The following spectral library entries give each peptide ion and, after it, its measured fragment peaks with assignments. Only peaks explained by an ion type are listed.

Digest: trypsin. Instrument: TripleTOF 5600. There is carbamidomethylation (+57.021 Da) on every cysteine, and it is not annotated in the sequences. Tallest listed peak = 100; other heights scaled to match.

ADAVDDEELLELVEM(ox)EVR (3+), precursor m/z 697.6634
[
(175.116; 14) (y1);
(187.070; 10) (b2);
(258.106; 23) (b3);
(274.187; 17) (y2);
(329.182; 7) (a4);
(357.171; 11) (b4);
(403.228; 13) (y3);
(486.267; 12) (y4-CH4SO);
(489.143; 14) (DDEE internal);
(550.267; 32) (y4);
(615.304; 24) (y5-CH4SO);
(615.329; 10) (y10-NH3++);
(679.304; 100) (y5);
(714.380; 30) (y6-CH4SO);
(778.378; 82) (y6);
(845.305; 11) (b8);
(891.452; 24) (y7);
(956.508; 20) (y8-CH4SO);
(958.392; 15) (b9);
(1020.509; 23) (y8);
(1071.495; 12) (b10);
(1133.586; 13) (y9);
(1200.530; 19) (b11);
(1313.631; 14) (b12);
(1412.677; 13) (b13)
]
Chance of being right: 99%

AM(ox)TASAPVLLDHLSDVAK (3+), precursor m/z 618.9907
[
(110.073; 12) (imm(H));
(219.077; 34) (b2);
(253.094; 13) (DH internal);
(310.214; 13) (PVL internal);
(320.128; 17) (b3);
(373.161; 12) (b4-H2O);
(519.281; 21) (y5);
(612.987; 50) (precursor-H2O+++);
(632.361; 14) (y6);
(689.380; 12) (y13++);
(884.437; 16) (y8);
(997.532; 14) (y9);
(1110.613; 30) (y10);
(1306.732; 40) (y12);
(1464.821; 35) (y14);
(1535.834; 32) (y15);
(1618.899; 21) (y16-H2O);
(1636.873; 100) (y16)
]
Chance of being right: 99%